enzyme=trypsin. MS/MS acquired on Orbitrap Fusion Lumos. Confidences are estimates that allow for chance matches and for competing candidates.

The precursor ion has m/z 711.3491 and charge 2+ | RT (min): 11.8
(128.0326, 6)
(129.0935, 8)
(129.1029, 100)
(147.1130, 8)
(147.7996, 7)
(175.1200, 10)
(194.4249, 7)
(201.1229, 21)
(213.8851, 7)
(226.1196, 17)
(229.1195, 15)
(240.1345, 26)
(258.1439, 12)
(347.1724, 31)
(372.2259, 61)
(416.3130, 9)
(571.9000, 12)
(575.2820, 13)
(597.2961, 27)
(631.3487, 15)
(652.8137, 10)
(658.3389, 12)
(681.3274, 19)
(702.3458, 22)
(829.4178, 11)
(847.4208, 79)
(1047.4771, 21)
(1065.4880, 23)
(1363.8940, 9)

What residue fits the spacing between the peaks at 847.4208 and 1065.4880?
It works out to 218.0672, which fits tryptophan (W) with dioxidation (residue mass 218.0691).

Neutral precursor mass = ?
Neutral mass: 1420.684 Da; formula: (m/z − 1.00728) × 2.

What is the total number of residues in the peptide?
Length: 12 residues.

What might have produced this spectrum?
VEKW(+31.99)SEGTTPQK 90%

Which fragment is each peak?
mz,ion
147.1130,y1
372.2259,y3
631.3487,y6
847.4208,y8
1065.4880,y9
597.2961,y10^2
229.1195,b2
575.2820,b4
129.1029,y1-H2O
258.1439,y2-NH3
1047.4771,y9-H2O
652.8137,y11-H2O^2
201.1229,a2
702.3458,prec-H2O^2
226.1196,internal PQ
347.1724,internal KW(+31.99)

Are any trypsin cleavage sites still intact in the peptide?
1 (after K3).

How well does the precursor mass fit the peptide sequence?
Against the calculated m/z of 711.3490, the error is +0.2 ppm.

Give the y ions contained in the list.
y1, y3, y6, y8, y9 and y10.